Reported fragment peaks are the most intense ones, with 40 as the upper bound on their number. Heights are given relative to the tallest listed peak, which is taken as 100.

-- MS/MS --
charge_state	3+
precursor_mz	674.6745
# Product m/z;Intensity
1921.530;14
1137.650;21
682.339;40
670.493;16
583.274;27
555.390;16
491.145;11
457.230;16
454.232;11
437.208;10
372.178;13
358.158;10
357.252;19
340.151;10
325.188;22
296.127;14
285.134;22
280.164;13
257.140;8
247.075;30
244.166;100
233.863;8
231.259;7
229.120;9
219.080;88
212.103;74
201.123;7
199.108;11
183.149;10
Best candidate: DMEDPTPVPNIEEVVLPK
Assignment confidence: 90%
Mods: none
Formula: C89H144N20O31S
Precursor error: -0.5 ppm
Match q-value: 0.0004
From protein: SWI/SNF complex subunit SMARCC1 (SMARCC1, Q92922)
Location: 370-387
Taxon: Homo sapiens
Residues whose order the peaks leave open: D1-M2, E3-D4, P5-V8, P9-E13, P17-K18
Ions assigned:
199.108 → internal PT
201.123 → internal EV-28
212.103 → internal PN
219.080 → a2
229.120 → internal EV
244.166 → y2
247.075 → b2
325.188 → internal PNI
357.252 → y3
372.178 → internal IEE
454.232 → internal PNIE
457.230 → internal EEVV
491.145 → b4
555.390 → y5
583.274 → internal PNIEE
682.339 → internal PNIEEV
1137.650 → y10

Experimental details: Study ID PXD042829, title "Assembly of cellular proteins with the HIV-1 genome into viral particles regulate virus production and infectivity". The sample is from Homo sapiens. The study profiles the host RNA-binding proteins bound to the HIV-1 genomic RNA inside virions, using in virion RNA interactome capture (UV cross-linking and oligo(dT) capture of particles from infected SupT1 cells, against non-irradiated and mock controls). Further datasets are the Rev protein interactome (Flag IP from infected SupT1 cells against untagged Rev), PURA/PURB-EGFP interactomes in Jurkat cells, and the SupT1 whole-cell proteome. Experimental condition: strain: SupT1; material: whole-cell lysate; dataset: whole-cell proteome. Proteins were proteolysed with trypsin. Analysis was carried out on Q Exactive. Fragment m/z values are singly charged equivalents where a charge could be assigned, and as recorded otherwise.